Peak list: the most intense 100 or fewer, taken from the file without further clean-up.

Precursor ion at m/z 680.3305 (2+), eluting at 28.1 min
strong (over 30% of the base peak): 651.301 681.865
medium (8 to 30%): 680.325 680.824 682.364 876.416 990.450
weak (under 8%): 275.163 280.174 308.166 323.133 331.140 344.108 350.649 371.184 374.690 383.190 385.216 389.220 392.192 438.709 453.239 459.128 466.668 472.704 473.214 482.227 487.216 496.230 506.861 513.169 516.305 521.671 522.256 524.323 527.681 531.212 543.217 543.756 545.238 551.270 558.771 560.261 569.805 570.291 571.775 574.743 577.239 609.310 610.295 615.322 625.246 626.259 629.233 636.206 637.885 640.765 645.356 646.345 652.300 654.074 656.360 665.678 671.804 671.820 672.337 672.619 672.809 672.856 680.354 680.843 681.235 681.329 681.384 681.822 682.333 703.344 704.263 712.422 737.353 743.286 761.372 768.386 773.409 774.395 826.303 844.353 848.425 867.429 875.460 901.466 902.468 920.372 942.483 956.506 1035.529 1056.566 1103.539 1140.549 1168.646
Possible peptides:
1. MAQQQQELQQK, 85%
Mods: none; Chemical formula: C55H94N18O20S; Precursor error: -10.9 ppm; Specificity: one end was not made by the enzyme; Order taken from the database: M1-Q3, L8-K11
Marked peaks: 516.305 is y4, 645.356 is y5, 773.409 is y6, 901.466 is y7, 331.140 is b3, 844.353 is b7, 385.216 is y3-H2O, 1140.549 is y9-NH3, 570.291 is y9-H2O²⁺, 671.820 is precursor-NH3²⁺, 902.468 is y7 13C

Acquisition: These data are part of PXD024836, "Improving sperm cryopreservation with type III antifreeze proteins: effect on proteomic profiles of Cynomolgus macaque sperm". Experimental condition: organism: Macaca fascicularis; material: sperm. The peptides come from proteins digested with trypsin. Data were collected on timsTOF Pro.